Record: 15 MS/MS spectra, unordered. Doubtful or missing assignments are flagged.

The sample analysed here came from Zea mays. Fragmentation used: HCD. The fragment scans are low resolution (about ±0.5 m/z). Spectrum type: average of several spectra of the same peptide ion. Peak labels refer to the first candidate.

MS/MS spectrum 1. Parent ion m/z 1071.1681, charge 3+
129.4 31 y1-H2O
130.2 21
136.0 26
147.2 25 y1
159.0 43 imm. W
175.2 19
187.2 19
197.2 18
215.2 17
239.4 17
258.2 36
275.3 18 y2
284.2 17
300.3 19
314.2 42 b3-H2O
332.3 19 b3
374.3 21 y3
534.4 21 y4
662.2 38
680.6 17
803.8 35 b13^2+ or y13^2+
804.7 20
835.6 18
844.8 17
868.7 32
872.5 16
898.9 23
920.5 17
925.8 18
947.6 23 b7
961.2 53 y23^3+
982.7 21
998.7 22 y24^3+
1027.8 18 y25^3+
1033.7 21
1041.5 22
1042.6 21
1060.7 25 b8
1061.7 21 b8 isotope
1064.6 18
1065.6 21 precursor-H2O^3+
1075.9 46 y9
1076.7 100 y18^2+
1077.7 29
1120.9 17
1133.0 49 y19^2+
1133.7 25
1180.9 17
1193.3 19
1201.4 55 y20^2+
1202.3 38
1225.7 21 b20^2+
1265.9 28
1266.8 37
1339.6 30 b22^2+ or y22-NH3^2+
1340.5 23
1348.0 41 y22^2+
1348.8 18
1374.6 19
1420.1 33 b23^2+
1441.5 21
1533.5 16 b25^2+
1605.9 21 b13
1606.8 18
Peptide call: MSLWYEHLGMLEDVFQ(deam)RPESVEC(cam)VQK (prob. 0.99)
Modified residues: deamidation on Q16 and carbamidomethylation on C23
Matched intensity: 50%
Backbone bonds with an ion: 14 of 25
Source protein: Phospholipase D alpha 1 (PLD1, Q43270)
Taxon: Zea mays

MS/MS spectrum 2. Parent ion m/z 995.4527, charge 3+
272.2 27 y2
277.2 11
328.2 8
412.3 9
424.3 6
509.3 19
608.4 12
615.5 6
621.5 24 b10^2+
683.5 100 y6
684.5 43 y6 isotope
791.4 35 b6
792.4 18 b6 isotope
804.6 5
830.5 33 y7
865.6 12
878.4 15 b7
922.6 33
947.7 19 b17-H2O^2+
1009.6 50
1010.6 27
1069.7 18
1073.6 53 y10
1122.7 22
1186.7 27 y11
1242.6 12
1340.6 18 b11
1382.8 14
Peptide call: M(ox)DDHYISSM(ox)EVSGSNLLSGVM(ox)PSINPR (prob. 0.90)
Modified residues: oxidation on M1, oxidation on M9 and oxidation on M21
Matched intensity: 61%
Backbone bonds with an ion: 9 of 26

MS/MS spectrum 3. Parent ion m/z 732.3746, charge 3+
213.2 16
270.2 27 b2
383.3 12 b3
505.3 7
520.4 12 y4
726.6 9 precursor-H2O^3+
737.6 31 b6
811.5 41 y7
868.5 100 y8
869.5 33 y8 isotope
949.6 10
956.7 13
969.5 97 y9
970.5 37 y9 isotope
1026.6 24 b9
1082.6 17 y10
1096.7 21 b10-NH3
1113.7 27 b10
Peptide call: LRIPQEFAASLTGGSFEESR (prob. 0.90)
Modified residues: none
Matched intensity: 91%
Backbone bonds with an ion: 9 of 19

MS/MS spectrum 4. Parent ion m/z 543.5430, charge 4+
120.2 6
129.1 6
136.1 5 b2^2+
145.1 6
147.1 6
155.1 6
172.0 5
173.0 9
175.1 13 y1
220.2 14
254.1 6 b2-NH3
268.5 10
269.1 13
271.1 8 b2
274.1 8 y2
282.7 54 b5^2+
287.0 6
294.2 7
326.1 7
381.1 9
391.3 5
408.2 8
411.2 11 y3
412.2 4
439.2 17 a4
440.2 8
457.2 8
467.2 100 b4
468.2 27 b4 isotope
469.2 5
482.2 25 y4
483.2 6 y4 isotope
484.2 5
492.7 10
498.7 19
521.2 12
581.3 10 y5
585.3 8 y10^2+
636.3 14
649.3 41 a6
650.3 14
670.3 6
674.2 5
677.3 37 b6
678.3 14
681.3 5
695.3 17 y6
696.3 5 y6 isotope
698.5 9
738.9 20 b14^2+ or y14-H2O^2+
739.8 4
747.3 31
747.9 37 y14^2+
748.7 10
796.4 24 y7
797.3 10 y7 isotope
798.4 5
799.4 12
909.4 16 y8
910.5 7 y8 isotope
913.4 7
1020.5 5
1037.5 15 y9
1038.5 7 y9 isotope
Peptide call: NRPVPIPGN(deam)GMQLTNVAHVR (prob. 0.90); else NRPVPIPGNGMQ(deam)LTNVAHVR (prob. 0.10)
Too few site-determining ions to place the modification firmly.
Modified residues: deamidation on N9
Matched intensity: 62%
Backbone bonds with an ion: 14 of 19

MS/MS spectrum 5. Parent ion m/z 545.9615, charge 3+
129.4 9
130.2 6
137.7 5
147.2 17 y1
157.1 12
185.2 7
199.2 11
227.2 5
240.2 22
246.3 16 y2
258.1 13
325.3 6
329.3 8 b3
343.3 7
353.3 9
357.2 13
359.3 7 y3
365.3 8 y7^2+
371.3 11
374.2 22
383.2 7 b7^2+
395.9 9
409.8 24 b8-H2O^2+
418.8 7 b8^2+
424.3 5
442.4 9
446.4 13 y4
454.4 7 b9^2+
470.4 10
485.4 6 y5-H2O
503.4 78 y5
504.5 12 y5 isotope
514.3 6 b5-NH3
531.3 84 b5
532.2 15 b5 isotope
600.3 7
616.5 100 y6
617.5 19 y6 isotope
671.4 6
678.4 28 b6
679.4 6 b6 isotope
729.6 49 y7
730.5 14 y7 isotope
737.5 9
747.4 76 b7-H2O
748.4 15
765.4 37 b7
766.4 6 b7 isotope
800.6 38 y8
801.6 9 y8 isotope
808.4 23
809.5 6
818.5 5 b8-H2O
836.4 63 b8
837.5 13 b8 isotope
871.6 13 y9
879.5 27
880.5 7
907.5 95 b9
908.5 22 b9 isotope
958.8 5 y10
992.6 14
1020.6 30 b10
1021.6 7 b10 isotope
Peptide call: RDGSDFSAAIIGSLVK (prob. 0.99)
Modified residues: none
Matched intensity: 76%
Backbone bonds with an ion: 12 of 15
Source protein: Bifunctional aspartokinase/homoserine dehydrogenase 1, chloroplastic (AKHSDH1, P49079)
Taxon: Zea mays

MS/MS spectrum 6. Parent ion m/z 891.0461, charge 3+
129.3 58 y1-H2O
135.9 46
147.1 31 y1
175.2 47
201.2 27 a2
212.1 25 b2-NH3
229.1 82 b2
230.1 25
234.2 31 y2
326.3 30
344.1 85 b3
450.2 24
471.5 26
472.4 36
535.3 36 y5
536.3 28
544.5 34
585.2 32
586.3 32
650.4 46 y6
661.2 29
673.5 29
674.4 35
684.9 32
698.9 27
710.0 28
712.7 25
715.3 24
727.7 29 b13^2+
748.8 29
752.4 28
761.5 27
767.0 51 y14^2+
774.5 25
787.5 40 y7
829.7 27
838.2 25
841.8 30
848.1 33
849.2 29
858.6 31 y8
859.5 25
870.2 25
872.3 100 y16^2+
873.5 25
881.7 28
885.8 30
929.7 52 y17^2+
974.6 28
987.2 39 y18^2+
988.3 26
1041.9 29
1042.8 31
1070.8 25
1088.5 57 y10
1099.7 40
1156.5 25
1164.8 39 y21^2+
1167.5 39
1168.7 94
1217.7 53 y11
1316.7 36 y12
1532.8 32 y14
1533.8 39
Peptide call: NNDLNQDDPISEVETEAHDGDESK (prob. 0.99)
Modified residues: none
Matched intensity: 42%
Backbone bonds with an ion: 15 of 23

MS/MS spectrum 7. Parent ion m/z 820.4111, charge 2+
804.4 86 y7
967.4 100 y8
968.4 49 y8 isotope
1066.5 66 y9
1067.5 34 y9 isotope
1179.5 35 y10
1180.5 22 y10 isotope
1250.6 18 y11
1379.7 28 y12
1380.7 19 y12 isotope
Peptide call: LM(ox)EALVYPNPSAYR (prob. 0.90)
Modified residues: oxidation on M2
Matched intensity: 100%
Backbone bonds with an ion: 6 of 13

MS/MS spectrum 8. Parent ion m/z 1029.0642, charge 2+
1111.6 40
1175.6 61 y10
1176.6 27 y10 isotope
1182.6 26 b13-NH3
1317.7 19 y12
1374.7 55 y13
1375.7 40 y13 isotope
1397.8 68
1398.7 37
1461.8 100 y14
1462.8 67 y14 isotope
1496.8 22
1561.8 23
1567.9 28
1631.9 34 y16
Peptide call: LVNVAVSGAAGM(ox)ISNHLLFK (prob. 0.90)
Modified residues: oxidation on M12
Matched intensity: 66%
Backbone bonds with an ion: 5 of 19
Source protein: Malate dehydrogenase [NADP], chloroplastic (P15719)
Taxon: Zea mays

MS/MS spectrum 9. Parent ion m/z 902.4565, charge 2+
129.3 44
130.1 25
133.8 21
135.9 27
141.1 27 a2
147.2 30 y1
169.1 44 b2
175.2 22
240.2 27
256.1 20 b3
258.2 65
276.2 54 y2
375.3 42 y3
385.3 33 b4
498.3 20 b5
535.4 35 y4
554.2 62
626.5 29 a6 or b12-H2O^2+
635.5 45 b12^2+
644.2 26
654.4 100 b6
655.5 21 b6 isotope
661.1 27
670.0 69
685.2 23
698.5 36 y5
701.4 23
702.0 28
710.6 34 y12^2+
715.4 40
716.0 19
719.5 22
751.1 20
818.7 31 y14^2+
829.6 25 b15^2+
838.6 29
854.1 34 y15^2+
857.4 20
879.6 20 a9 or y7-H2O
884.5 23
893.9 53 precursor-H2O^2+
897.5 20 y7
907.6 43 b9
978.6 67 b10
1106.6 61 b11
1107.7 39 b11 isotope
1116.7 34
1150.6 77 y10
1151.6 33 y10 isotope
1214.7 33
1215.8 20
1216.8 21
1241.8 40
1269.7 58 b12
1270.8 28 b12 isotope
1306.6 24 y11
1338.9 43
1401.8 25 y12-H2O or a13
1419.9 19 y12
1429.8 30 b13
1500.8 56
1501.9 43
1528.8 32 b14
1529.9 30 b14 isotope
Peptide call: PASEIRPGVAQYC(cam)VEK (prob. 0.99)
Modified residues: carbamidomethylation on C13
Matched intensity: 58%
Backbone bonds with an ion: 13 of 15

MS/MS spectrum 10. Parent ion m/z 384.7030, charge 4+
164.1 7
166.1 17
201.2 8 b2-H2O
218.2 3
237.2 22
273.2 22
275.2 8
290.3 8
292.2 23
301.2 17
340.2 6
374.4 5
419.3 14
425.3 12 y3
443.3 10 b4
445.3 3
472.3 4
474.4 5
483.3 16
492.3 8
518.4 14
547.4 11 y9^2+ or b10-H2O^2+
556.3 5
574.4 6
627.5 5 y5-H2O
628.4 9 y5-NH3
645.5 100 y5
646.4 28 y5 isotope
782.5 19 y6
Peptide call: M(ox)AHSLVVHYGLHR (prob. 0.90)
Modified residues: oxidation on M1
Matched intensity: 49%
Backbone bonds with an ion: 4 of 12

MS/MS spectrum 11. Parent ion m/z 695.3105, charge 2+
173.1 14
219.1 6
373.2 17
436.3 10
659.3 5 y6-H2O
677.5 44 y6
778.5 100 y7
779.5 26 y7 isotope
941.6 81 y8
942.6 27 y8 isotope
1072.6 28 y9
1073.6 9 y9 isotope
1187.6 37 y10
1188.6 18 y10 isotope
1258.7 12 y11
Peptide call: MADMYTSLQSSR (prob. 0.99)
Modified residues: none
Matched intensity: 89%
Backbone bonds with an ion: 6 of 11

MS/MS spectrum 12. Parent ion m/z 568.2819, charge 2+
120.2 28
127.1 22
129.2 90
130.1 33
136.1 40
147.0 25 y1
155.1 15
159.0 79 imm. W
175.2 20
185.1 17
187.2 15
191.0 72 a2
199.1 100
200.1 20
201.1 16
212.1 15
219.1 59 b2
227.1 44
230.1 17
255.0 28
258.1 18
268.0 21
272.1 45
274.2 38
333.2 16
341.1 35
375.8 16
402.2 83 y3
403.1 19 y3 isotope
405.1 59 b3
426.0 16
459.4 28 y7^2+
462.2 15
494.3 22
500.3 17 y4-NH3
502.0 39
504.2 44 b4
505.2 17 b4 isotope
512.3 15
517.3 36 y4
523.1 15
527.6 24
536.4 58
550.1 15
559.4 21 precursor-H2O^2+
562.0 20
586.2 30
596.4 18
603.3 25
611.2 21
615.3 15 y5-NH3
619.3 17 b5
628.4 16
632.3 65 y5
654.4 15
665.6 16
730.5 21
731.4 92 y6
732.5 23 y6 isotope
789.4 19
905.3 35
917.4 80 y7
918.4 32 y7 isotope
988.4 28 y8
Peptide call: M(ox)AWVDDVRK (prob. 0.99)
Modified residues: oxidation on M1
Matched intensity: 44%
Backbone bonds with an ion: 7 of 8
Source protein: Pyruvate, phosphate dikinase 1, chloroplastic (PPDK1, P11155)
Taxon: Zea mays

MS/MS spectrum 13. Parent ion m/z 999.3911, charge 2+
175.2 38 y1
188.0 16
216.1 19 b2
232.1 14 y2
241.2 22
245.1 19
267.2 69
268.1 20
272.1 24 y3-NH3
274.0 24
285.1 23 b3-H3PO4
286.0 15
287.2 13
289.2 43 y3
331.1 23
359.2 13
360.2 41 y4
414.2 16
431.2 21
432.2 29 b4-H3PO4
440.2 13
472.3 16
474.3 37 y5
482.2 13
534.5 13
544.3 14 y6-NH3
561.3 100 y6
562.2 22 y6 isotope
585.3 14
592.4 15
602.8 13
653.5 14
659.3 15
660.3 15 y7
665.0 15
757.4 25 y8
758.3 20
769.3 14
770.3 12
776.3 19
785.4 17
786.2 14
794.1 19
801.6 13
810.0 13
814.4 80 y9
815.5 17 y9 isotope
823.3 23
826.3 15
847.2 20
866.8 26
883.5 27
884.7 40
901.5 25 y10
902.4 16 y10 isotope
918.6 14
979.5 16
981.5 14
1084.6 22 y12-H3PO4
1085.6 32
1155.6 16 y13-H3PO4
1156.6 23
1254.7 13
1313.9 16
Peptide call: NTS(ph)FGGTAS(ph)NSGPVSNAGGR (prob. 0.50); else NTS(ph)FGGTASNS(ph)GPVSNAGGR (prob. 0.20); else NTSFGGT(ph)AS(ph)NSGPVSNAGGR (prob. 0.05); else NTS(ph)FGGT(ph)ASNSGPVSNAGGR (prob. 0.05)
Too few site-determining ions to place the modification firmly.

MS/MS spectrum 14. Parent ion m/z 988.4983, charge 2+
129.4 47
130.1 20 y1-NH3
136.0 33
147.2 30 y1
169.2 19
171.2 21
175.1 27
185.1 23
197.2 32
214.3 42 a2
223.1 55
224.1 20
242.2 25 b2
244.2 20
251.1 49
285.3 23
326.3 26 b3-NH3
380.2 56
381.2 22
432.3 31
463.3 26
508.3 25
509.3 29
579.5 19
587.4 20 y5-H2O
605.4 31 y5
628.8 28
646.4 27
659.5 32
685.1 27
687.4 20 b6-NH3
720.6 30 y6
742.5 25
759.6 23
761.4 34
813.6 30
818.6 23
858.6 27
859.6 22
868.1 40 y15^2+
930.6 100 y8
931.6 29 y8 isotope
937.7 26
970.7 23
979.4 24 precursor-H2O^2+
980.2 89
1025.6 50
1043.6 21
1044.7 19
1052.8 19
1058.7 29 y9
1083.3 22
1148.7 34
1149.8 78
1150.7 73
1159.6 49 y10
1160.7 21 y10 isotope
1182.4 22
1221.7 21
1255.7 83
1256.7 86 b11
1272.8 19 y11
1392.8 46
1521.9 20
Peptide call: QITMDDLTKPLDEESIK (prob. 0.99)
Modified residues: none
Matched intensity: 30%
Backbone bonds with an ion: 8 of 16

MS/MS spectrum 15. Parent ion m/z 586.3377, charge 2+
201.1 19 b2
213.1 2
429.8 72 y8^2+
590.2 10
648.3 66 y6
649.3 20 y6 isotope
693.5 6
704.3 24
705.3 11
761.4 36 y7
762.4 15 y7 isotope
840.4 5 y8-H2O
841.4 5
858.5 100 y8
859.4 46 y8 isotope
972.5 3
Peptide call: LSLPLGSTLDR (prob. 0.90)
Modified residues: none
Matched intensity: 86%
Backbone bonds with an ion: 4 of 10